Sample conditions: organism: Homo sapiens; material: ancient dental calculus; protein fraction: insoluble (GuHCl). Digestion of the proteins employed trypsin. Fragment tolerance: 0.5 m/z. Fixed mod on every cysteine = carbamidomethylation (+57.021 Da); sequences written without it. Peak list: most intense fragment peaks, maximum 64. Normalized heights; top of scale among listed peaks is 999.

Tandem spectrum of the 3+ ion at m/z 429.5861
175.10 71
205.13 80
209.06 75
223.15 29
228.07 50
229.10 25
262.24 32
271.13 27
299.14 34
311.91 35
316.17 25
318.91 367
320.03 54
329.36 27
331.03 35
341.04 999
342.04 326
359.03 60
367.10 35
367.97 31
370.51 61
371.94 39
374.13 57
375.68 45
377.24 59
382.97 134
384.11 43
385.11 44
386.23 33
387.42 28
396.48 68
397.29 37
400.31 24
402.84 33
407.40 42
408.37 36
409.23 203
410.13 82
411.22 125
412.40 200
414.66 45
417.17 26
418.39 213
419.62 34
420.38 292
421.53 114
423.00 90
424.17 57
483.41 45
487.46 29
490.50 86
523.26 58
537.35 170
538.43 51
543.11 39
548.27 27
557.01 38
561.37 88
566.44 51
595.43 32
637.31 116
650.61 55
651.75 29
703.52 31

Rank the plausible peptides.
1. RPGLIINNPHR: 0.99

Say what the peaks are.
y1 175.10 | y5^2 318.91 | y6^2 375.68 | b7^2 382.97 | y3 409.23 | y4 523.26 | b5 537.35 | b5 M+1 538.43 | y5 637.31

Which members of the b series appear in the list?
b5 and b7.

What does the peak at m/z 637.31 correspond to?
The identity of the m/z 637.31 peak is y5: the last 5 residues (NNPHR), charge 1+.

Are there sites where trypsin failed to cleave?
It has none.

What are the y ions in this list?
y1, y3, y4, y5 and y6.